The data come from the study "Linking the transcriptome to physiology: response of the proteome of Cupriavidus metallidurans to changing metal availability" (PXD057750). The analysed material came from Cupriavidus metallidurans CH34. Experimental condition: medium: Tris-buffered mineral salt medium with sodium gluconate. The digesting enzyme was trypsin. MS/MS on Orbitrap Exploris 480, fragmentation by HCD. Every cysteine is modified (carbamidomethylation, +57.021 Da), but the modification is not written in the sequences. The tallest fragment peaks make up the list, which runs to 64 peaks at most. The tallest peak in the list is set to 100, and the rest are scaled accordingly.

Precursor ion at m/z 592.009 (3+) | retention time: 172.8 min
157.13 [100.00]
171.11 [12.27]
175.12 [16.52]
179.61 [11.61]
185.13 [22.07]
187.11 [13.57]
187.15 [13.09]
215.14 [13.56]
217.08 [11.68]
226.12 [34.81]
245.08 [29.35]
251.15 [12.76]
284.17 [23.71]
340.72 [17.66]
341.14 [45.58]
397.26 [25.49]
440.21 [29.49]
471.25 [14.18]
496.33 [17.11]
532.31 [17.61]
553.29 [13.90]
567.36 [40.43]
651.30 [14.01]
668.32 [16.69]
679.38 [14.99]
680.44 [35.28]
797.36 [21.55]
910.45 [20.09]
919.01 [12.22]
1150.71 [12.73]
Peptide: AIPQDVIDELLAVLHK (strong)
Share of listed intensity explained: 71% | Backbone bonds with an ion: 6 of 15 | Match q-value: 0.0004 | Protein: Nitroreductase family protein (FMN dependent) (Rmet_3717, Q1LGY7) | Location: 24-39 | Order not fixed by the main ion series: A1-I2, P3-L10, H15-K16
Annotation:
a2	157.13
int PQD	341.14
y5	567.36
y6	680.44
int PQ	226.12
int PQDV	440.21
int DE	245.08
y3	397.26
y2	284.17
b2	185.13
y6(2+)	340.72
y4	496.33
int PQDVID	668.32
int IDEL	471.25
int LH	251.15
int AV	171.11
int DE-CO	217.08